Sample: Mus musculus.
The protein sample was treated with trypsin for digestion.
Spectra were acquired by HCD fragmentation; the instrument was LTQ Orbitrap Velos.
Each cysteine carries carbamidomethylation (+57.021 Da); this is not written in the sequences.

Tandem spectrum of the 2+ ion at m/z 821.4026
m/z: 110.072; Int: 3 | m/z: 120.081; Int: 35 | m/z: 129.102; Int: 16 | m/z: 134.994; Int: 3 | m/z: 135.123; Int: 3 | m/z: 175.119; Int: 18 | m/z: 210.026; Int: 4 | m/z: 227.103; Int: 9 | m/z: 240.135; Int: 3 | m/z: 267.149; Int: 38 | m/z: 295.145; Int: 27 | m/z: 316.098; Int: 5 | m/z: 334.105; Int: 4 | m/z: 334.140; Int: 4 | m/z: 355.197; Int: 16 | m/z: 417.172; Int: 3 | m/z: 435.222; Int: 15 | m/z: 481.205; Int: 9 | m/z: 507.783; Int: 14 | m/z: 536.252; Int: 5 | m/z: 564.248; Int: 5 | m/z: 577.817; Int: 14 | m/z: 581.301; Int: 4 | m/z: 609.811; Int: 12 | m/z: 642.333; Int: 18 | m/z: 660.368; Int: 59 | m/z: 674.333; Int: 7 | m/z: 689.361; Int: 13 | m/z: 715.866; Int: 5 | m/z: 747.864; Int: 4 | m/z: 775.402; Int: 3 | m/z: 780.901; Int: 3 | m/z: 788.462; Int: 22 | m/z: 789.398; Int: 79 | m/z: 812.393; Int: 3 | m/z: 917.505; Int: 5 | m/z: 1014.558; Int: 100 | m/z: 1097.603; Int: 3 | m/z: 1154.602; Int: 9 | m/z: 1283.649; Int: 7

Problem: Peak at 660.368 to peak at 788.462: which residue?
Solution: It works out to 128.094, which fits lysine (K) (residue mass 128.095).

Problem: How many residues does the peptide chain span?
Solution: The peptide is 14 residues long.

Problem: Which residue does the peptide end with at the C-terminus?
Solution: Arginine (R)

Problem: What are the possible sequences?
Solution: FFEGM(ox)PEKPSTTVR, probability 99%

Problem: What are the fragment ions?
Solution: 175.119 [y1] | 660.368 [y6] | 788.462 [y7] | 917.505 [y8] | 1014.558 [y9] | 507.783 [y9(2+)] | 581.301 [y10(2+)] | 609.811 [y11(2+)] | 674.333 [y12(2+)] | 747.864 [y13(2+)] | 295.145 [b2] | 481.205 [b4] | 1097.603 [y10-64] | 642.333 [y12-64(2+)] | 715.866 [y13-64(2+)] | 564.248 [b5-64] | 267.149 [a2] | 789.398 [prec-64(2+)] | 812.393 [prec-18(2+)] | 227.103 [int PE] | 316.098 [int EGM(ox)-18] | 334.105 [int EGM(ox)] | 334.140 [int FEG] | 355.197 [int PEK] | 120.081 [imm F]

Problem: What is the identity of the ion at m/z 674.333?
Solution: The signal at m/z 674.333 is annotated y12(2+): the last 12 residues (EGMPEKPSTTVR), charge 2+.

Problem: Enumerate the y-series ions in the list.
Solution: y1, y6, y7, y8, y9, y10, y11, y12 and y13.

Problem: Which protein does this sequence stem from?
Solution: DNA mismatch repair protein Msh2 (Msh2, P43247), residues 22 to 35.